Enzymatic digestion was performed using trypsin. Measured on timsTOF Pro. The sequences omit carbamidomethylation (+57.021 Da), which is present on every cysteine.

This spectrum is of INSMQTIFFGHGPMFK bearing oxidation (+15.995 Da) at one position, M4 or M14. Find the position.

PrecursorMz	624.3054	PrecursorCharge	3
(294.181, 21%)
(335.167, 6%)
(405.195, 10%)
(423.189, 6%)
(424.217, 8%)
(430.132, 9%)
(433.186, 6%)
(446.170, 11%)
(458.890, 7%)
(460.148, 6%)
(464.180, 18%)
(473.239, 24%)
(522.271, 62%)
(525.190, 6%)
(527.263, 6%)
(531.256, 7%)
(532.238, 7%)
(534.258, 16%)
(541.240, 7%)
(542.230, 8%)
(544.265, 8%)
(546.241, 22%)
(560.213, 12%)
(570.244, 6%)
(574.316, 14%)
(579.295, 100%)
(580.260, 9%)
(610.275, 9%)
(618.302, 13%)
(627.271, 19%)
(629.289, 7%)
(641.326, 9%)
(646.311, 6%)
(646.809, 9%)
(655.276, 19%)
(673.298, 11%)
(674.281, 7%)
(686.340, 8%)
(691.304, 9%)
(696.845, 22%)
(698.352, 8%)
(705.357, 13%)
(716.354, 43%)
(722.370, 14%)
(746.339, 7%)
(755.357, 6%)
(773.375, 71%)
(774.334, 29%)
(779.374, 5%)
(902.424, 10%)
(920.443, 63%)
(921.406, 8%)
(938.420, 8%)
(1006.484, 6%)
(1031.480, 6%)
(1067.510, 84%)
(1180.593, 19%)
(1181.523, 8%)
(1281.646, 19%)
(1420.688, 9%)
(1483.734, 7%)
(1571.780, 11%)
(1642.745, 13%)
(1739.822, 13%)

Fits M4, not M14: y5 at 579.295, y7 at 773.375 and y9 at 1067.510. Site = M4; peptide = INSM[Oxidation]QTIFFGHGPMFK.

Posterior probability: 0.99
What each peak is: 579.295 (y5), 1067.510 (y9), 773.375 (y7), 920.443 (y8), 522.271 (y4), 716.354 (y6), 696.845 (y12-NH3 2+), 294.181 (y2), 1180.593 (y10), 1281.646 (y11), 464.180 (internal-SM[Oxidation]QT), 534.258 (y9 2+), 618.302 (precursor-H2O 3+), 705.357 (y12 2+), 673.298 (b6-H2O), 641.326 (y11 2+), 691.304 (b6), 646.809 (b11 2+), 674.281 (b6-NH3)